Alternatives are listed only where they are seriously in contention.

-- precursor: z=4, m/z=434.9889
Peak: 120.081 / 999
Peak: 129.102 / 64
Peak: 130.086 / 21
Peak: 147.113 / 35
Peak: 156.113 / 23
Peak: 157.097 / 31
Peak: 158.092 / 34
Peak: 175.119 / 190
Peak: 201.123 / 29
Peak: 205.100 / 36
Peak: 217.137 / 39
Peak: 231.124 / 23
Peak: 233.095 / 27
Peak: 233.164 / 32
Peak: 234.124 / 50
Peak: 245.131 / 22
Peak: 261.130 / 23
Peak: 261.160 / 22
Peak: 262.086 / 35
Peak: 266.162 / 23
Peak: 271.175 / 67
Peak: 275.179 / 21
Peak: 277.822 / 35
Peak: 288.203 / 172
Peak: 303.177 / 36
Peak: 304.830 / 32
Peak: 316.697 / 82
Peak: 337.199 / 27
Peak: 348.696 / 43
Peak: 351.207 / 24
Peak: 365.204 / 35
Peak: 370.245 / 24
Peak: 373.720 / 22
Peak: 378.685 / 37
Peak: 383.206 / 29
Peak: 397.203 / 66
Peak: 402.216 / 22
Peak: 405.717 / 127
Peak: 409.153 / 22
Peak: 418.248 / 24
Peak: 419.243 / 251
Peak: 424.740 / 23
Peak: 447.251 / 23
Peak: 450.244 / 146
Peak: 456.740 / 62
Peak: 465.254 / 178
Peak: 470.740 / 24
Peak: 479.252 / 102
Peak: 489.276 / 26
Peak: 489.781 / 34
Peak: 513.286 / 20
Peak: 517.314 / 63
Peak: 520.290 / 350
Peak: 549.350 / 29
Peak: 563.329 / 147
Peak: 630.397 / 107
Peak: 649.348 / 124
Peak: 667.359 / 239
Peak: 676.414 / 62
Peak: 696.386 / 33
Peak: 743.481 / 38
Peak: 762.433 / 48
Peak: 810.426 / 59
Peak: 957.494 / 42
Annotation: 120.081 imm F | 158.092 y1-NH3 | 175.119 y1 | 205.100 int TM-CO | 217.137 int ML-CO | 233.095 int TM | 233.164 int FL-CO | 245.131 int ML | 261.130 int LM[Oxidation] | 261.160 int FL | 262.086 int M[Oxidation]N | 266.162 b2 | 271.175 y2-NH3 | 275.179 b5 2+ | 288.203 y2 | 337.199 b3 | 348.696 b6 2+ | 397.203 b7-NH3 2+ | 402.216 y3-NH3 | 405.717 b7 2+ | 409.153 int M[Oxidation]NF | 419.243 y3 | 470.740 b8-NH3 2+ | 479.252 b8 2+ | 520.290 y4 | 549.350 b5 | 649.348 y5-H2O | 667.359 y5 | 696.386 b6 | 762.433 y6-H2O | 810.426 b7 | 957.494 b8
Sequences that fit:
- KHAVLM[Oxidation]NFLFTMLR - 0.99
Mods: oxidation on M6
Chemical formula: C80H129N21O18S2
Precursor error: -0.1 ppm
Explained intensity: 68%

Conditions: The sample was sourced from Homo sapiens. Recorded for this sample: strain: MCF7; material: exosomes. These spectra were measured on Q Exactive.